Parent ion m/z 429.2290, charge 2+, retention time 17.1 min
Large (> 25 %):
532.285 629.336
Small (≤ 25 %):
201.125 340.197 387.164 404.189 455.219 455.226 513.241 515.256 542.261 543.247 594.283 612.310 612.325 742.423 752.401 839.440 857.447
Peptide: DLPKNDR
Est. probability: 99%
Monoisotopic mass: 856.4403 Da
Share of listed intensity explained: 93%
Bonds covered: 4 of 6
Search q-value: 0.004
Observed mass: 856.443 Da
Cleavage: one end was not made by the enzyme
Peaks accounted for: a2 201.125; PKN internal 340.197; y3-NH3 387.164; y3 404.189; PKND internal 455.226; y4-NH3 515.256; y4 532.285; y5-NH3 612.310; y5 629.336; y6 742.423; prec 857.447

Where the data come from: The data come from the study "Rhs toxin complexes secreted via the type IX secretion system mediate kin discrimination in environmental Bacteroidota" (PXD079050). Organism(s): Chryseobacterium nematophagum. Enzyme used for proteolysis: trypsin. Which instrument? timsTOF HT.